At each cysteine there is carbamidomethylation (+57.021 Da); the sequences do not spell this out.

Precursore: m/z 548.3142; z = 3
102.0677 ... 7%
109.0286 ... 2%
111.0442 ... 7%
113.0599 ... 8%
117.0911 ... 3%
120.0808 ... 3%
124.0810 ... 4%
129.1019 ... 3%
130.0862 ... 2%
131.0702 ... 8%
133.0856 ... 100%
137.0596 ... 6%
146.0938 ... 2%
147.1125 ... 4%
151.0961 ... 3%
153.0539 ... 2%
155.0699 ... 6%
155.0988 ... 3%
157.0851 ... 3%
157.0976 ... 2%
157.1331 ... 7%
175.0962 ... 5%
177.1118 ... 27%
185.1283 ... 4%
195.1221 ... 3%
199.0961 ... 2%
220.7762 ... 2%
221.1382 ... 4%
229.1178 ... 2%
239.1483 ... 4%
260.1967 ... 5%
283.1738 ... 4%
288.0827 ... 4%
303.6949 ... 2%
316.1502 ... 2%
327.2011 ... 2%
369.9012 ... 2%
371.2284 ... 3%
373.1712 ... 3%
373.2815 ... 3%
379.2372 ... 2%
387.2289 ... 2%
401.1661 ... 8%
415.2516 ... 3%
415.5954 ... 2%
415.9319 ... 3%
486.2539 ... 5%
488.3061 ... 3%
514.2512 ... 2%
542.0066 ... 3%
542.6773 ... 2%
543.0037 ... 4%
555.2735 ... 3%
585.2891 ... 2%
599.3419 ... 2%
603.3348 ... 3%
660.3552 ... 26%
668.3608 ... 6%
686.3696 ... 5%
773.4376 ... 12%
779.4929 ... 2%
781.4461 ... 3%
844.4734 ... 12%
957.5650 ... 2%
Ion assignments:
ion	m/z
y1	147.11
y2	260.20
y3	373.28
y4	488.31
y5	603.33
y6	660.36
y7	773.44
y7^2	387.23
y8	844.47
y9	957.57
b2	157.10
b4	371.23
b5	486.25
b7	686.37
y1-17	130.09
b6-18	555.27
b7-18	668.36
b8-18	781.45
a2	129.10
int(GDD)	288.08
int(LDS)	316.15
int(LGDD)	401.17
Shortlist:
1. VGTLDSLLALGDDLLK (confidence 99%)
Mods: none
Calculated mass: 1641.9189 Da
Precursor mass error: +1.1 ppm
Backbone bonds with an ion: 12 of 15
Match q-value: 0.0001
Protein match: V-type proton ATPase subunit C (VHA-C, Q9SDS7)
Position in protein: 46-61
Taxon: Arabidopsis thaliana
Measured neutral mass: 1641.921 Da
Stretches of unproven order: V1-G2, T3-L4, S6-L7

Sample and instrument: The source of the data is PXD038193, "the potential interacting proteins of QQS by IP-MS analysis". Source species: Arabidopsis thaliana. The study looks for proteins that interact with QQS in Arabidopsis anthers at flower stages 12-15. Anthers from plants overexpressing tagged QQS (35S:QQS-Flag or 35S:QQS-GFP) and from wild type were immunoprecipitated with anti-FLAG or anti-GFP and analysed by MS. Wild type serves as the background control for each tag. Proteins were subjected to digestion with trypsin. Which instrument and fragmentation? LTQ and HCD.